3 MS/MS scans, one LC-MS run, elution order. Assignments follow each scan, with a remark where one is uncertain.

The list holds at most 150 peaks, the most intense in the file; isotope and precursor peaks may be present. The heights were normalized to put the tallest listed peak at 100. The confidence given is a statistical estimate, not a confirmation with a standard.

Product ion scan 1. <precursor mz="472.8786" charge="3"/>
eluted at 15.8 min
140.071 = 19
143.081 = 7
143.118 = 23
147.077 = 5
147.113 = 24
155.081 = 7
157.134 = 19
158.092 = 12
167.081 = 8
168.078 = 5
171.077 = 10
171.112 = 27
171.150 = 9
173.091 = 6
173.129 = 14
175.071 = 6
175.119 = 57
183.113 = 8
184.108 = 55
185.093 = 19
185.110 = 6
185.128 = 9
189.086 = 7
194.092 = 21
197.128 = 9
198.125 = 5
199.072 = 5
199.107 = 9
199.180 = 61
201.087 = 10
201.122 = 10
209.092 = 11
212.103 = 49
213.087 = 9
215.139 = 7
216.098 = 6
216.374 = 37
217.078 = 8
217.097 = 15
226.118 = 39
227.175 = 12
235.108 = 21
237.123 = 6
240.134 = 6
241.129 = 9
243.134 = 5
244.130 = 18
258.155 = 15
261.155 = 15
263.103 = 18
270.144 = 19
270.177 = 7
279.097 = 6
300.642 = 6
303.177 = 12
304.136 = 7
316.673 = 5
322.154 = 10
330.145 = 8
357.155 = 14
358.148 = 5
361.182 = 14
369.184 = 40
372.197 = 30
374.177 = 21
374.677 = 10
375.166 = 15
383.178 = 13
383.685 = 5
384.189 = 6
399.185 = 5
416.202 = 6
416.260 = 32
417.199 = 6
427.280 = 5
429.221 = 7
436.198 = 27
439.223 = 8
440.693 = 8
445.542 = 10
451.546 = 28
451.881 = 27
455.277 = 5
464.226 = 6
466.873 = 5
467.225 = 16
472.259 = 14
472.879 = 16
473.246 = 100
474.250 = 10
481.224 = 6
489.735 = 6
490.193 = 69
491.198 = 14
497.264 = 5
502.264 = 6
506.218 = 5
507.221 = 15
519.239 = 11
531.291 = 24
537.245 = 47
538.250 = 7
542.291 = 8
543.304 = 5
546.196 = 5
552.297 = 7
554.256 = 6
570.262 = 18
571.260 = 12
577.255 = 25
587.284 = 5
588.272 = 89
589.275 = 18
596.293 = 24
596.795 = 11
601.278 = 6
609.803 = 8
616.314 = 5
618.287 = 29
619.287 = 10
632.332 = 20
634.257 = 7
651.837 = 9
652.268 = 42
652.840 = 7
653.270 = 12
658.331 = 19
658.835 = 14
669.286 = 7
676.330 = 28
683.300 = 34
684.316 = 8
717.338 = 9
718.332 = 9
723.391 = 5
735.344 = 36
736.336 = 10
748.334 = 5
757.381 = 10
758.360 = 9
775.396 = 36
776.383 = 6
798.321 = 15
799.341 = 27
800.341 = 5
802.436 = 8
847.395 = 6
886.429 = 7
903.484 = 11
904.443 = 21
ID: QT[Dehydrated]YDKFDTNM[Oxidation]R (prob. 60%); alternatively QTYD[Dehydrated]KFDTNM[Oxidation]R (prob. 25%)
Peak annotations (first sequence): {"158.092": "y1-NH3", "175.119": "y1", "184.108": "a2", "185.110": "a2 M+1", "194.092": "b2-H2O", "212.103": "b2", "258.155": "y2-CH4SO", "300.642": "b5-H2O++", "322.154": "y2", "357.155": "b3-H2O", "372.197": "y3-CH4SO", "374.177": "b6-H2O++", "374.677": "b6-H2O++ M+1", "375.166": "b3", "383.178": "b6++", "436.198": "y3", "440.693": "b7++", "451.546": "p-CH4SO+++", "451.881": "p-CH4SO+++ M+1", "464.226": "y7++", "466.873": "p-H2O+++", "472.879": "p+++", "473.246": "y4-CH4SO", "474.250": "y4-CH4SO M+1", "490.193": "b4", "491.198": "b4 M+1", "519.239": "y4-H2O", "537.245": "y4", "538.250": "y4 M+1", "588.272": "y5-CH4SO", "589.275": "y5-CH4SO M+1", "618.287": "b5", "619.287": "b5 M+1", "634.257": "y5-H2O", "652.268": "y5", "653.270": "y5 M+1", "735.344": "y6-CH4SO", "748.334": "b6-NH3", "799.341": "y6", "800.341": "y6 M+1"}

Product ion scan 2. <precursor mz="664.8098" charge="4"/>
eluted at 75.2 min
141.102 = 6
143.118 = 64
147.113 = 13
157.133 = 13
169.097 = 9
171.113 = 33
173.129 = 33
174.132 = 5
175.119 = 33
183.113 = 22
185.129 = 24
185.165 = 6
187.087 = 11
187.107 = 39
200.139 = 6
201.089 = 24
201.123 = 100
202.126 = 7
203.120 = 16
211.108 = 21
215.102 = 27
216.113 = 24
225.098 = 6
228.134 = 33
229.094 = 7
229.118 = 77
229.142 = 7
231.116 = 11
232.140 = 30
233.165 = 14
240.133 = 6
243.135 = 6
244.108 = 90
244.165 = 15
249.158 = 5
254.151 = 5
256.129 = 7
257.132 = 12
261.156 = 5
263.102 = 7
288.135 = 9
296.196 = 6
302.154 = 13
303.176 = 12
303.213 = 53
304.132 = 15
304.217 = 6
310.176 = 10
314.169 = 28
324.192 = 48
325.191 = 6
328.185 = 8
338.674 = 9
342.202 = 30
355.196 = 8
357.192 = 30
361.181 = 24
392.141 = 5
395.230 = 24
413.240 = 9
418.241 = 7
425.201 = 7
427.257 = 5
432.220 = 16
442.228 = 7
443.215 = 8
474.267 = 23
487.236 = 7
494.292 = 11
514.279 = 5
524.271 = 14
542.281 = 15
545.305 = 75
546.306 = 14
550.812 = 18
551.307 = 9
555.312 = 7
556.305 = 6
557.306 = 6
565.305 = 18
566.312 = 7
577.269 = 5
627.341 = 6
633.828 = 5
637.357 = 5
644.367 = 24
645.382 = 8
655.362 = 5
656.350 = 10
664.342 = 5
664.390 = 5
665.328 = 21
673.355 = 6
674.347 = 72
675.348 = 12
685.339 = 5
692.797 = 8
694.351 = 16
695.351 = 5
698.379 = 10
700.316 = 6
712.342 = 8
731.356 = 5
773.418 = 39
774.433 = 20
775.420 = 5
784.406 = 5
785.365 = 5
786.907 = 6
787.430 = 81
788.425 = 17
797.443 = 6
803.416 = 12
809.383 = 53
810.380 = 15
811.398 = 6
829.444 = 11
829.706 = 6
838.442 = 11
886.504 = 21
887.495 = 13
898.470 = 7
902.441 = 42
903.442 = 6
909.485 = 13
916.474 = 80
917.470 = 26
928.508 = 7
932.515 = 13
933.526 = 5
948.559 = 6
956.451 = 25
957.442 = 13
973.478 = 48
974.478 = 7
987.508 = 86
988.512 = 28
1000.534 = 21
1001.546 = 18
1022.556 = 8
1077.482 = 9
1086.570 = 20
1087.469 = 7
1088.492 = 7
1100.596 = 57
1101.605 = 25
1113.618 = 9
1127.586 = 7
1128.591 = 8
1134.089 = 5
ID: AVMVSHYIHDLSSEMFN[Deamidated]EFDKR (prob. 90%)
Modified residues: deamidation on N17
Error: +0.1 ppm
Stretches of unproven order: A1-V2, V4-D10, L11-E14
Peak annotations: {"143.118": "a2", "171.113": "b2", "175.119": "y1", "302.154": "b3", "303.213": "y2", "304.217": "y2 M+1", "338.674": "y5-H2O++", "418.241": "y3", "442.228": "b8-H2O++", "565.305": "y4", "566.312": "y4 M+1", "577.269": "b10++", "694.351": "y5", "695.351": "y5 M+1", "785.365": "b14++", "809.383": "y6", "810.380": "y6 M+1", "956.451": "y7"}

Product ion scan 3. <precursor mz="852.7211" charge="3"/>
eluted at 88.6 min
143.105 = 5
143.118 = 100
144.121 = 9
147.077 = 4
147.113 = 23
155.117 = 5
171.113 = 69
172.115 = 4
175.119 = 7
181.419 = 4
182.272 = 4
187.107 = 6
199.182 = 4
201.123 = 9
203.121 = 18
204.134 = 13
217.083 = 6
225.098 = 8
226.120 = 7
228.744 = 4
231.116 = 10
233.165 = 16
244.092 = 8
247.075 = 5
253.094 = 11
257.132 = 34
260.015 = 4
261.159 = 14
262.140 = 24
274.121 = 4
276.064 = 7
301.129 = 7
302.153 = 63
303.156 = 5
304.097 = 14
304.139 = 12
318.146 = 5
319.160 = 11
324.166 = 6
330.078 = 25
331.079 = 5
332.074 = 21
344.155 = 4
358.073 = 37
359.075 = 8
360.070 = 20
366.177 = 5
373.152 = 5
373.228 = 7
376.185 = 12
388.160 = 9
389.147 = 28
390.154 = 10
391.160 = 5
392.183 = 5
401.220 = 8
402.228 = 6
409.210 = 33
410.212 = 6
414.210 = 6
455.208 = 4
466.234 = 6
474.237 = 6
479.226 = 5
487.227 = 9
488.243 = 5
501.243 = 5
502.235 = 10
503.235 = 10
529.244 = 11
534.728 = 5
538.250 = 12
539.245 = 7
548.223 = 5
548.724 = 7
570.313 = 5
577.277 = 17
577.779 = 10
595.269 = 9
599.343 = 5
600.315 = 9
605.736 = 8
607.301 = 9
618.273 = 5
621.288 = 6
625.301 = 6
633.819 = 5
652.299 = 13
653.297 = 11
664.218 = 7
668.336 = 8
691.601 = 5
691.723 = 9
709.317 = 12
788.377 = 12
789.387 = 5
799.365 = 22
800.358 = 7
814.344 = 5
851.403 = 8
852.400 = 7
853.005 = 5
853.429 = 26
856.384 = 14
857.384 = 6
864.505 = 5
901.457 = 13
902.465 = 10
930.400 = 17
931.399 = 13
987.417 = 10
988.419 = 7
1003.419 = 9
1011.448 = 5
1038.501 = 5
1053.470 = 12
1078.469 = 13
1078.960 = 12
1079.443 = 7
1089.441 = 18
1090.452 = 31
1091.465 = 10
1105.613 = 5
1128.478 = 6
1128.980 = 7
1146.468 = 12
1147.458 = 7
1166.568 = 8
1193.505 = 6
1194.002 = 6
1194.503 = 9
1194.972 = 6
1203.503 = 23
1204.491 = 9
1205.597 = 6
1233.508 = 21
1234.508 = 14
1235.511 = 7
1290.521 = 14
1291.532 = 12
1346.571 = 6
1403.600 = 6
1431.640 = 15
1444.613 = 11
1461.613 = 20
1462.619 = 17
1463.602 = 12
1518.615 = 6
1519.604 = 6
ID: AVMVSHYIHDLSSE[Carbamidomethyl]MFNEFDK (prob. 30%); alternatively AVMVSHYIHDLSSEMFNEFDK[Carbamidomethyl] (prob. 10%); alternatively AVMVSHYIHDLSSEM[Carbamidomethyl]FNEFDK (prob. 10%); alternatively AVMVSHYIHDLSSEMFNE[Carbamidomethyl]FDK (prob. 10%)
Peak annotations (first sequence): {"143.118": "a2", "144.121": "a2 M+1", "147.113": "y1", "171.113": "b2", "172.115": "b2 M+1", "262.140": "y2", "302.153": "b3", "303.156": "b3 M+1", "318.146": "int(MVS)", "324.166": "int(VSH)", "366.177": "int(IHD)", "373.152": "int(FNE-H2O)", "373.228": "a4", "388.160": "int(SHY)", "391.160": "int(FNE)", "392.183": "y3-NH3", "401.220": "b4", "409.210": "y3", "410.212": "y3 M+1", "414.210": "int(HYI)", "455.208": "int(MVSH)", "487.227": "int(VSHY)", "488.243": "b5", "501.243": "int(SHYI)", "538.250": "y4", "577.277": "b10++", "577.779": "b10++ M+1", "607.301": "b6-H2O", "625.301": "b6", "633.819": "b11++", "652.299": "y5", "668.336": "b12-H2O++", "788.377": "b7", "789.387": "b7 M+1", "799.365": "y6", "901.457": "b8", "902.465": "b8 M+1", "930.400": "y7", "931.399": "y7 M+1", "1038.501": "b9", "1078.469": "y17++", "1193.505": "y19++", "1194.002": "y19++ M+1", "1194.503": "y19++ M+2", "1203.503": "y9", "1290.521": "y10", "1291.532": "y10 M+1", "1403.600": "y11", "1518.615": "y12"}

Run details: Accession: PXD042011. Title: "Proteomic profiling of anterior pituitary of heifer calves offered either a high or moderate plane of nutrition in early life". The material is from Bos taurus. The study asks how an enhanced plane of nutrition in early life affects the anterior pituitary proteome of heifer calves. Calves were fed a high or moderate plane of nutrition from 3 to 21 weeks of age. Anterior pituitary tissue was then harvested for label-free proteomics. Recorded for this sample: material: anterior pituitary; time: 21 weeks of age. Proteolytic enzyme: trypsin. Instrument and fragmentation method: Q Exactive HF, HCD.